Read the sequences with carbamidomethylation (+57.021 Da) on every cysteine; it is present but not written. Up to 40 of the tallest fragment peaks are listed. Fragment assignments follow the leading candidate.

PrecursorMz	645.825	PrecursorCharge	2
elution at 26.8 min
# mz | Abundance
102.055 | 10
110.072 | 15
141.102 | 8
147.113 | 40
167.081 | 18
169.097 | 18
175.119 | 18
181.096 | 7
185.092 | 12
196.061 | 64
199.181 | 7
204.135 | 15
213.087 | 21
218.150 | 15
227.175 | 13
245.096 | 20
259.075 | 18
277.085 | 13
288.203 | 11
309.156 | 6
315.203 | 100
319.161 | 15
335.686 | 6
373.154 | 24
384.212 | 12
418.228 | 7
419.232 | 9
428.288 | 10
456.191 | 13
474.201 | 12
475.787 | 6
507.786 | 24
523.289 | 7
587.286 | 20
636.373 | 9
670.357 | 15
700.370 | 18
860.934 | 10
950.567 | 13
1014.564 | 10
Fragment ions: 102.06: a1, 147.11: y1, 213.09: b2-CH4SO, 218.15: y2, 259.08: b2-H2O, 277.09: b2, 315.20: y3, 373.15: PM(ox)Q internal, 428.29: y4, 474.20: PM(ox)QT internal, 475.79: y9-CH4SO^2, 507.79: y9^2, 587.29: PM(ox)QTL internal, 700.37: PM(ox)QTLI internal, 950.57: y9-CH4SO, 1014.56: y9
Interpretation: EM(ox)PM(ox)QTLIPAK
Match confidence: 99%
Precursor neutral mass: 1289.635 Da

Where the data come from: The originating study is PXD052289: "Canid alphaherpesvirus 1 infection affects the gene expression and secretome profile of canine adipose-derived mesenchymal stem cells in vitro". The sample originates from Canis lupus familiaris. Experimental condition: material: secretome (conditioned medium) of adipose-derived mesenchymal stem cells; medium: DMEM low glucose. Enzymatic digestion was performed using trypsin. The instrument used was Q Exactive Plus.